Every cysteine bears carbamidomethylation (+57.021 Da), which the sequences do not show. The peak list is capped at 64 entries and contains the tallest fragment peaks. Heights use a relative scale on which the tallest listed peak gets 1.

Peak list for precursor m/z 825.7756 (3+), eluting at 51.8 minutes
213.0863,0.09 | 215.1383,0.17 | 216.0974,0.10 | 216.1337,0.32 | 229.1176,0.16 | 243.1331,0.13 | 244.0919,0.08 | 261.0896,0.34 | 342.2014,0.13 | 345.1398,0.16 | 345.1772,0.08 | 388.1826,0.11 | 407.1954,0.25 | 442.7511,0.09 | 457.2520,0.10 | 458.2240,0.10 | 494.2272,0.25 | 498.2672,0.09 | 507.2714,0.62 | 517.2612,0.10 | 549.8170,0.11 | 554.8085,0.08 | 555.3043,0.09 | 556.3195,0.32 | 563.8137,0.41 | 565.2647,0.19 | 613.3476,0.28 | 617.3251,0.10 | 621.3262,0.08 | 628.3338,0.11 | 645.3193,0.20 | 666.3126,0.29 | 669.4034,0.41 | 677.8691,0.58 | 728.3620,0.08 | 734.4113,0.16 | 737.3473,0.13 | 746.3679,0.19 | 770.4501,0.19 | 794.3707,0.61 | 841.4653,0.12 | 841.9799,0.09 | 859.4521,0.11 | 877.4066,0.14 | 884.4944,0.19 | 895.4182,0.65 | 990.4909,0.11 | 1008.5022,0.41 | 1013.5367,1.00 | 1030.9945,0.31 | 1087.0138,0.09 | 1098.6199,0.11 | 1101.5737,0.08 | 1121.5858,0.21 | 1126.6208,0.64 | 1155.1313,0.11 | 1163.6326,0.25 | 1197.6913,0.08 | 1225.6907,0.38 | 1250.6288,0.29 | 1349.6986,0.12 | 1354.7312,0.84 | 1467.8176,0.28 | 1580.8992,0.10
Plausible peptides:
* TRQAVITNELVEIITGATASKEM	0.99
Modified residues: none | Molecular formula: C105H183N29O37S | Mass error: -0.0 ppm | Organism: Chaetomium thermophilum | Neutral mass: 2474.305 Da | Order not fixed by the main ion series: T1-A4, K21-E22
Fragment matches: 215.14: internal IT, 216.10: internal TN, 216.13: internal SK, 229.12: internal VE, 243.13: internal EL, 244.09: internal NE, 261.09: y2-H2O, 342.20: internal ELV, 345.14: internal TNE, 345.18: internal SKE, 407.20: y3, 442.75: b8++, 457.25: b4, 458.22: internal ITNE, 494.23: y4, 498.27: b9-H2O++, 507.27: b9++, 554.81: b10-H2O++, 555.30: b10-NH3++, 556.32: b5, 563.81: b10++, 565.26: y5, 613.35: b11++, 666.31: y6, 669.40: b6, 677.87: b12++, 734.41: b13++, 737.35: y7, 770.45: b7, 794.37: y8, 877.41: y9-H2O, 884.49: b8, 895.42: y9, 990.49: y10-H2O, 1008.50: y10, 1013.54: b9, 1098.62: a10, 1121.59: y11, 1126.62: b10, 1163.63: b22++, 1197.69: a11, 1225.69: b11, 1250.63: y12, 1349.70: y13, 1354.73: b12, 1467.82: b13, 1580.90: b14

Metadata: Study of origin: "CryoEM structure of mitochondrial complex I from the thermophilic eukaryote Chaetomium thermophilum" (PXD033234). Sample from Thermochaetoides thermophila. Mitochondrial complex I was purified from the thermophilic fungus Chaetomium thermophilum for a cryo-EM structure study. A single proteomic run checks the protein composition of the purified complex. Conditions of this sample: material: purified mitochondrial complex I. The peptides result from digestion with trypsin. Fragment spectra were generated by HCD and measured on Orbitrap Fusion Lumos.